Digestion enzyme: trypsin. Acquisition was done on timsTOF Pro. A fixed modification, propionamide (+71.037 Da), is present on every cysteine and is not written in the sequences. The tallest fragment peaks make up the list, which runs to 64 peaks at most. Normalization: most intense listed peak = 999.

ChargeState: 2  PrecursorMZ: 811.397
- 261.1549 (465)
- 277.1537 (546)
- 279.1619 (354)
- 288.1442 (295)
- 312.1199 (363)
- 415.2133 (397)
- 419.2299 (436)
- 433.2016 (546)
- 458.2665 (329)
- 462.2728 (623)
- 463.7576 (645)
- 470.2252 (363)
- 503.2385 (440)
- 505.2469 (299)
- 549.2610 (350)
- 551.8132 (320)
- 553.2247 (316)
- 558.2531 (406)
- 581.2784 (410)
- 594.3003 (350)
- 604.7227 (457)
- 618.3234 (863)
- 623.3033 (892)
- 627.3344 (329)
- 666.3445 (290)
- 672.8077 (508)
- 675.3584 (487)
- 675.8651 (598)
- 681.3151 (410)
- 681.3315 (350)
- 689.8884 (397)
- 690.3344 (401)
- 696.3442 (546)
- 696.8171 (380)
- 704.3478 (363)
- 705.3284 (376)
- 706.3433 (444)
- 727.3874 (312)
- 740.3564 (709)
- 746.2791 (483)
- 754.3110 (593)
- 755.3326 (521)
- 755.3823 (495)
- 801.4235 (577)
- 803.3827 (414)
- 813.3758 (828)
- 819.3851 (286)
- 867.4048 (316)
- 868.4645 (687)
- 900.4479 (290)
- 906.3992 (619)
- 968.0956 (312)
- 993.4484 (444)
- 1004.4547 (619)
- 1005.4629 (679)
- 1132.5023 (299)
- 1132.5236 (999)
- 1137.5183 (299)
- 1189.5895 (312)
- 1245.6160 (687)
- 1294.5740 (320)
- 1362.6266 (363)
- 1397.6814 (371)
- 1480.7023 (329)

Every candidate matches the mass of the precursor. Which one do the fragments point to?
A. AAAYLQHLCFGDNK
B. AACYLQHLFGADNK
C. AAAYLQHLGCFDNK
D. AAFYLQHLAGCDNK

The answer is A. b and y ions matched to peaks: 14 for A, 3 for B, 12 for C and 3 for D.

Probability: 0.99
Fragment matches:
- 261.1549: y2
- 433.2016: y4
- 754.3110: y6
- 867.4048: y7
- 1004.4547: y8
- 1132.5236: y9
- 1245.6160: y10
- 623.3033: y10++
- 740.3564: y12++
- 618.3234: b6
- 755.3823: b7
- 868.4645: b8
- 1189.5895: b10
- 681.3151: b12++
- 558.2531: y9-NH3++
- 672.8077: b12-NH3++
- 727.3874: a7
- 419.2299: int(AAYL)
- 1005.4629: y8 isotope